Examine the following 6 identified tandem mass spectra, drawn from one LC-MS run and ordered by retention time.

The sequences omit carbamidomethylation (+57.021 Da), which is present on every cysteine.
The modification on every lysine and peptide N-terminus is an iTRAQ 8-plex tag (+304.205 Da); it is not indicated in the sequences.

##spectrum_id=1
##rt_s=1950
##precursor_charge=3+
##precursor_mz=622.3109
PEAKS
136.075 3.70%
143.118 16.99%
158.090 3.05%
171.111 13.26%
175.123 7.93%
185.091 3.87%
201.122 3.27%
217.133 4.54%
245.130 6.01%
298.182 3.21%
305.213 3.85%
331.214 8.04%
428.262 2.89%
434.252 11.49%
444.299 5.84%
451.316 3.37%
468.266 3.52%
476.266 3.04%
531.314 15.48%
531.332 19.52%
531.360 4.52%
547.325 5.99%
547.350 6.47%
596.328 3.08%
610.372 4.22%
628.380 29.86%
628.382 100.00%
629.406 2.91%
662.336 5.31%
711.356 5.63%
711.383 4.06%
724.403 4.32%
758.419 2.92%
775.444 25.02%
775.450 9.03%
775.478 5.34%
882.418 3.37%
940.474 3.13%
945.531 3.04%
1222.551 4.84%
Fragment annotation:
724.403  y6
940.474  y8
596.328  b2
711.356  b3
158.090  y1-NH3
136.075  imm Y
305.213  cleaved tag
Assignment: YQDVDSETFISTR (highly likely, 90%)
Mass error: -2.6 ppm
Explained intensity: 7%

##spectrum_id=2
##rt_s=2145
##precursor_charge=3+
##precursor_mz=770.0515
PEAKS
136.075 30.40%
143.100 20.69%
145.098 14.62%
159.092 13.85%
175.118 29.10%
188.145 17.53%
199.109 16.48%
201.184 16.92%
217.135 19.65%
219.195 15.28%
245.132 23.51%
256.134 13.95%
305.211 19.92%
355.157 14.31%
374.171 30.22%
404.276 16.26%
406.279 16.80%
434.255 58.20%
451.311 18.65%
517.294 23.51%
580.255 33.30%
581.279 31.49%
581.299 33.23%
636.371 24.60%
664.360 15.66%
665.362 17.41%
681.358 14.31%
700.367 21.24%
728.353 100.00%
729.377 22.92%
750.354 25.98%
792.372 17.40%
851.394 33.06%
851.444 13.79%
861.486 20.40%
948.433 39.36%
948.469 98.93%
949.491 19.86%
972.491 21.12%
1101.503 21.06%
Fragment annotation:
175.118  y1
580.255  y5
750.354  y7
851.394  y8
948.469  y9
434.255  b1
581.299  b2
728.353  b3
972.491  b5
1101.503  b6
517.294  b2-CH4SO
664.360  b3-CH4SO
700.367  a3
199.109  int TP
374.171  int PFE
305.211  cleaved tag
Assignment: EM[Oxidation]FPFEASTPTGISASCR (highly likely, 90%)
Mass error: +22.0 ppm
Explained intensity: 55%

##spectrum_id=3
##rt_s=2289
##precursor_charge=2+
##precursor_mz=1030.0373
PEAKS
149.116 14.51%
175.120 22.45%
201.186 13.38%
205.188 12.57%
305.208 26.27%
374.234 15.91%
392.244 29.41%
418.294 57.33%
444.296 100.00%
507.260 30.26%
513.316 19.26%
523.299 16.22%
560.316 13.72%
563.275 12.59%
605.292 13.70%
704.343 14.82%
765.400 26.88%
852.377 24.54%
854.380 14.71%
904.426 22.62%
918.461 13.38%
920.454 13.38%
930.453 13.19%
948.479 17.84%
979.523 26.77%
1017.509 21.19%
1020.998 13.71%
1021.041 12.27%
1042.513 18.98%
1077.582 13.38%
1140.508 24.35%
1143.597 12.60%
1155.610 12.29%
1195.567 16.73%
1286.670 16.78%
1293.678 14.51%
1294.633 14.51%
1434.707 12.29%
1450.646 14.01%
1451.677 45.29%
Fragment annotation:
175.120  y1
605.292  y5
704.343  y6
904.426  y8
1017.509  y9
1293.678  y11
392.244  b1
1155.610  b8
1434.707  y13-NH3
Assignment: SDTGTYIIEAVNVCGR (highly likely, 90%)
Mass error: +11.7 ppm
Explained intensity: 19%

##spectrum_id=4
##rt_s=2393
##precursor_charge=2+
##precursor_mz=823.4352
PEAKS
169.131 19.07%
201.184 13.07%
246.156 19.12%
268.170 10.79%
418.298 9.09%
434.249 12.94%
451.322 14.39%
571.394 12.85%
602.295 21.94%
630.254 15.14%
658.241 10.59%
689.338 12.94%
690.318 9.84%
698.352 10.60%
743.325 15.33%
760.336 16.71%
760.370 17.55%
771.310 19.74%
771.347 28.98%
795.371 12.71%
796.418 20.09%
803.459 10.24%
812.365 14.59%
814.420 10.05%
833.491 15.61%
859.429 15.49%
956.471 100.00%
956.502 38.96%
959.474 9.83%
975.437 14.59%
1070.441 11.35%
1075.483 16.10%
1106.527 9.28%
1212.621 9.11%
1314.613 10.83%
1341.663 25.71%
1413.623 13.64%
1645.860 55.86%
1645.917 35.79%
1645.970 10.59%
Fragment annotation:
571.394  y5
833.491  y7
1212.621  y10
434.249  b1
1075.483  b6
795.371  b4-H2O
814.420  parent-H2O²⁺
1645.860  parent
Assignment: ETYDFDIAVIR (highly likely, 90%)
Mass error: -6.5 ppm
Explained intensity: 19%

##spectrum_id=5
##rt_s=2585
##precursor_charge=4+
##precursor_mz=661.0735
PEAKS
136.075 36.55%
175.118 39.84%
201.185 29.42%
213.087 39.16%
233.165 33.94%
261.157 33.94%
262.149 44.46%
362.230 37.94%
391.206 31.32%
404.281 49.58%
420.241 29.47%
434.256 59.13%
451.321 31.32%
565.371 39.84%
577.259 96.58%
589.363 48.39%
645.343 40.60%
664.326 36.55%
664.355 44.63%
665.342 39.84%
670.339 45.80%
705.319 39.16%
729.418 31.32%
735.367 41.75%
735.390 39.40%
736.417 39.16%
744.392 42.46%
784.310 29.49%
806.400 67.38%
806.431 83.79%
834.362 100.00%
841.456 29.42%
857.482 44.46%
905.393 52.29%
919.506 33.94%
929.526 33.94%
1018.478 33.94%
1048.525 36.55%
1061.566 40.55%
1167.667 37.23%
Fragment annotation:
175.118  y1
262.149  y2
577.259  y5
705.319  y6
834.362  y7
905.393  y8
1018.478  y9
434.256  b1
664.355  b3
735.390  b4
806.431  b5
919.506  b6
Assignment: ETEAALEFAQTQLAEQGEESR (almost certain, 99%)
Mass error: -6.5 ppm
Explained intensity: 38%

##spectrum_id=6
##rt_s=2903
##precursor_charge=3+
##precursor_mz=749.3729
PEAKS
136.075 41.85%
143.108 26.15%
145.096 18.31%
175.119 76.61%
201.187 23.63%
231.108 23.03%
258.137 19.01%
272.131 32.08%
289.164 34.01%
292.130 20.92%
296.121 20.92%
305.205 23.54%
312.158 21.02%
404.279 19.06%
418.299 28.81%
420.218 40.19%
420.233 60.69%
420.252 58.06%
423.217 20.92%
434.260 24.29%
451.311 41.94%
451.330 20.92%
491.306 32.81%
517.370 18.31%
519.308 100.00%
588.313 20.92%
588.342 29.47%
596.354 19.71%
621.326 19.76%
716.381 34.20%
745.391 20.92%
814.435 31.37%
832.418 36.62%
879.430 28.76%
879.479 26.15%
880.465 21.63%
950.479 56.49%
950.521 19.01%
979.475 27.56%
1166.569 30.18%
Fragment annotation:
175.119  y1
289.164  y2
716.381  y5
879.430  y6
950.479  y7
1166.569  y9
420.233  b1
519.308  b2
745.391  b4
272.131  y2-NH3
814.435  b5-H2O
491.306  a2
292.130  int YQ
136.075  imm Y
Assignment: DVPESFTSEAYQWLNR (almost certain, 99%)
Mass error: +0.5 ppm
Explained intensity: 47%

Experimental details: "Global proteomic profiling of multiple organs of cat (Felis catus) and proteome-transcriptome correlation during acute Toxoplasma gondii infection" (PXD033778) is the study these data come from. Sampled organism(s): Felis catus. The sample: time: 7 days post-infection. The protease here was trypsin. Instrument used: TripleTOF 5600.